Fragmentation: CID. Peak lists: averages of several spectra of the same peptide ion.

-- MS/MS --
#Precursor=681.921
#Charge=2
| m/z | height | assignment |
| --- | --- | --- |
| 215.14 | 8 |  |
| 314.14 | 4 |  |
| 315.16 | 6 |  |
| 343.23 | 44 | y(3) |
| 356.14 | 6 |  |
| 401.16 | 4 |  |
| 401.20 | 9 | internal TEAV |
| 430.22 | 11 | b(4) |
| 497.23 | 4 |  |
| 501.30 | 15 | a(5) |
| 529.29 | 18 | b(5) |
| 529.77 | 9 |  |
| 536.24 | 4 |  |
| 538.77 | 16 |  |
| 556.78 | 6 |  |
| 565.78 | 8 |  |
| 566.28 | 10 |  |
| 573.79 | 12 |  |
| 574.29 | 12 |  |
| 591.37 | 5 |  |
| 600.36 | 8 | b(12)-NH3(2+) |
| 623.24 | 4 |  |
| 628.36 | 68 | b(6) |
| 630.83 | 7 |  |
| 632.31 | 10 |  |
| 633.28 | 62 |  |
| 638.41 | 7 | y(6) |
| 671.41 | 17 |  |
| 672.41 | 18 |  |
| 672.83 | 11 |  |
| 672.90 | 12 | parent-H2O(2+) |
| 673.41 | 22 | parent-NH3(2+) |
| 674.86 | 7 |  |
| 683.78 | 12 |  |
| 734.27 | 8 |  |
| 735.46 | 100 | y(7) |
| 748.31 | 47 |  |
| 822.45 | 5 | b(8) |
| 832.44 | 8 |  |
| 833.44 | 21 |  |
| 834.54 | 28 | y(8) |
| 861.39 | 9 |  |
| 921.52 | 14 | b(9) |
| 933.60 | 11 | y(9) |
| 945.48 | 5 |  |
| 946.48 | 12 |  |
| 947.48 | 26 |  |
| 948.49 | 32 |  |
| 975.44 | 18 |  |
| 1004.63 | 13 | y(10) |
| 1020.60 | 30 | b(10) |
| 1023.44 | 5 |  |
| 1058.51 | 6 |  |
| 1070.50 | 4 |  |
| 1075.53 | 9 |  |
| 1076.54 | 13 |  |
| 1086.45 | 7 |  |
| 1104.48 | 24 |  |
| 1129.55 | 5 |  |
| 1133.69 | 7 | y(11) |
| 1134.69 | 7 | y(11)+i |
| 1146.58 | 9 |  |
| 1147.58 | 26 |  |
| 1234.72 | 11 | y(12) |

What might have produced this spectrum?
1) KTEAVVPPVVPVK (confidence 0.99)

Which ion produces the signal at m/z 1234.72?
Assignment for m/z 1234.72: y(12), i.e. the last 12 residues (TEAVVPPVVPVK), charge 1+.

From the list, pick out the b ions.
b4, b5, b6, b8, b9 and b10.